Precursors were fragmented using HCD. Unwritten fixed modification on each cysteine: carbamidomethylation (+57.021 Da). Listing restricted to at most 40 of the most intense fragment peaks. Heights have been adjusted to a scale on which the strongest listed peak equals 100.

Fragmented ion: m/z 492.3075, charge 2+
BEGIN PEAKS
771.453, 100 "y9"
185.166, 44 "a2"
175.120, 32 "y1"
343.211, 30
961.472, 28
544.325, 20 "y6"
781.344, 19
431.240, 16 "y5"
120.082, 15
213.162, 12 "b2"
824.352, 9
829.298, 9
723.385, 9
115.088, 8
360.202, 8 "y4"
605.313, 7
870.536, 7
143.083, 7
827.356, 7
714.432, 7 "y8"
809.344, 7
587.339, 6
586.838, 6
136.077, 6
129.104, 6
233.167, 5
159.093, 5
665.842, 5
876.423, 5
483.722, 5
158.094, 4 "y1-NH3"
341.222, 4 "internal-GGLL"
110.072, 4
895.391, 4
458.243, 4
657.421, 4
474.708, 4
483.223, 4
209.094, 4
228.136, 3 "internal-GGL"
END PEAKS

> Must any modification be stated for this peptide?
Modifications to report: none.

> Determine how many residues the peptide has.
Residue count: 11.

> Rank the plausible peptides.
LVGGLLAGGAR (99%)

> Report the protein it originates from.
Kelch domain-containing protein 9 (KLHDC9, Q8NEP7), residues 42 to 52.

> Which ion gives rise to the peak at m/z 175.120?
The signal at m/z 175.120 corresponds to y1, namely the last residue (R), charge 1+.